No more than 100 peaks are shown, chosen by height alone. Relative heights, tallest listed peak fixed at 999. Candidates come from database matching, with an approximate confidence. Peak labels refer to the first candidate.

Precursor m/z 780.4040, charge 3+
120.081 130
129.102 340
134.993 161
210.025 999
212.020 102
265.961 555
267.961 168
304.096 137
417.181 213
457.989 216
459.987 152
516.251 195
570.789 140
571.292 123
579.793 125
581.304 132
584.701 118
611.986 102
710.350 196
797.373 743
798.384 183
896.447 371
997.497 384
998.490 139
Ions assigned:
| m/z | ion |
|---|---|
| 120.08 | F immonium |
| 304.10 | b2 |
| 417.18 | b3 |
| 516.25 | b4 |
| 570.79 | b10-H2O++ |
| 571.29 | b10-H2O++ iso1 |
| 579.79 | b10++ |
| 581.30 | y5 |
| 710.35 | y6 |
| 797.37 | y7 |
| 896.45 | y8 |
| 997.50 | y9 |
Leading candidate: [+43.0058]-MELVLKDAQSALTVSETTFGR [very low]
Precursor neutral mass: 2338.190 Da

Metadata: Protein digestion was performed with trypsin. The experiment used Q Exactive Plus as its mass spectrometer.